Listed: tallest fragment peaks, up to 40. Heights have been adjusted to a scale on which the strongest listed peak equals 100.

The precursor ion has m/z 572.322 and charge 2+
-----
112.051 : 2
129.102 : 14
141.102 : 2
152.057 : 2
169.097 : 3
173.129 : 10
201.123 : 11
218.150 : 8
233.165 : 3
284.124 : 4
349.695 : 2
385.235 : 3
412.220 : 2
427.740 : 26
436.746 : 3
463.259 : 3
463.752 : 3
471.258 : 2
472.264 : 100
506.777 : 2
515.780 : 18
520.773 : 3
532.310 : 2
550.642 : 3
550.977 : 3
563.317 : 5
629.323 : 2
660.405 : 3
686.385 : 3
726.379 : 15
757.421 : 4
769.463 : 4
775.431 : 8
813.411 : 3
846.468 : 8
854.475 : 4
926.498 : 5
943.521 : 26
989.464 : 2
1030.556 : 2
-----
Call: LSPADKTNVKA
P(correct): 0.99
Runners-up: none in contention
Mods: none
Monoisotopic mass: 1142.6295 Da
Intensity explained: 70%
Bond coverage: 7 of 10
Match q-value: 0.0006
Taxon: Homo sapiens
Order taken from the database: T7-V9, K10-A11
Ion assignments: int. PA-CO = 141.102; int. PA = 169.097; a2 = 173.129; b2 = 201.123; y2 = 218.150; int. PAD = 284.124; int. PADK = 412.220; y9-H2O 2+ = 463.259; b9 2+ = 463.752; y9 2+ = 472.264; y10-H2O 2+ = 506.777; y10 2+ = 515.780; y5 = 532.310; prec-H2O 2+ = 563.317; y6 = 660.405; y7-H2O = 757.421; y7 = 775.431; y8 = 846.468; b9 = 926.498; y9 = 943.521; y10 = 1030.556

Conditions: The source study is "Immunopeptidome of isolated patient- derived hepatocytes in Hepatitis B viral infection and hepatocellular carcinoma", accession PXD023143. Biological source: Homo sapiens. Conditions of this sample: extract: HLA-I bound peptides (immunoprecipitation). Sample preparation did not include digestion with a protease. Spectra were acquired by HCD fragmentation; the instrument was Orbitrap Fusion Lumos.